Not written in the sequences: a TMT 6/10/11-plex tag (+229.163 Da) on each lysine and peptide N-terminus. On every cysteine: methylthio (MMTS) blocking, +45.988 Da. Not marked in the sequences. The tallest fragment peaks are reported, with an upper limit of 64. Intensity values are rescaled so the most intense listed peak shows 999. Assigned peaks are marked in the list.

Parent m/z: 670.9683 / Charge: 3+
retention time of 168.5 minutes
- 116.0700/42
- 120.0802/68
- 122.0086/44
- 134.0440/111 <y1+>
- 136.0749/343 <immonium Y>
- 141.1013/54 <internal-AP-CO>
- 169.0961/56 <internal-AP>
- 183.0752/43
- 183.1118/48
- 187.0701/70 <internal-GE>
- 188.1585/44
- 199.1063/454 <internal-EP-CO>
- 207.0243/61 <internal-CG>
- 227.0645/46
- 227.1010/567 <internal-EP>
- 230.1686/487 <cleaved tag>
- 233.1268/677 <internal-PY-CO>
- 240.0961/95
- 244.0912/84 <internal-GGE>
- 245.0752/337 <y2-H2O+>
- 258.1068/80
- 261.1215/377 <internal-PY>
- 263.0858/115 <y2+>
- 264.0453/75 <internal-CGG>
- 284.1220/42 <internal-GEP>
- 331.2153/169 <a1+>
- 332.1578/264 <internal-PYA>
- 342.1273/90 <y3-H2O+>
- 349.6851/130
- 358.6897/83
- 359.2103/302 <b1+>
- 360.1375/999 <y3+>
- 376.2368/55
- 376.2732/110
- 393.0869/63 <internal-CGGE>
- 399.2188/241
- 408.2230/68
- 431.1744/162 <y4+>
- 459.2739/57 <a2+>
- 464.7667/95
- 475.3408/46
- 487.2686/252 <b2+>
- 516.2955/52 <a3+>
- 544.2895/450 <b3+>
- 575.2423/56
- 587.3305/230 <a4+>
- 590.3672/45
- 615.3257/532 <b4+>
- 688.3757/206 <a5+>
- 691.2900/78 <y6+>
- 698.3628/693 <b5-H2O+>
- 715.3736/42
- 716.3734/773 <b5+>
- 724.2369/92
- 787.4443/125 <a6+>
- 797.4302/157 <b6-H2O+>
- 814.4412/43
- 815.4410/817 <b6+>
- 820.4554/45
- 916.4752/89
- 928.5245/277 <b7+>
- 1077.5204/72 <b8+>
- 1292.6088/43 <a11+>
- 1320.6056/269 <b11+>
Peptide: EQGATVLCGGEPYAPED (confident)
Mods: only the fixed ones | Calculated monoisotopic mass: 2009.8913 Da | Precursor mass error: -4.1 ppm | Intensity explained: 86% | Bonds covered: 13 of 16 | Species: Rattus norvegicus | Termini: one end was not made by the enzyme

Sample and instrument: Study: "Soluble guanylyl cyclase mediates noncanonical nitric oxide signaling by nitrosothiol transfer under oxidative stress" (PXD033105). The study's record names Mus musculus and Rattus norvegicus. The study asks how soluble guanylyl cyclase (GC1) alpha subunit transfers nitrosothiols to other proteins (transnitrosation) under oxidative stress, including to oxidized thioredoxin 1 and RhoA. Cysteine S-nitrosation targets were identified by TMT-labelled quantitative proteomics with biotin-switch enrichment of modified peptides. The digest was prepared with trypsin. Spectra were acquired on Q Exactive HF.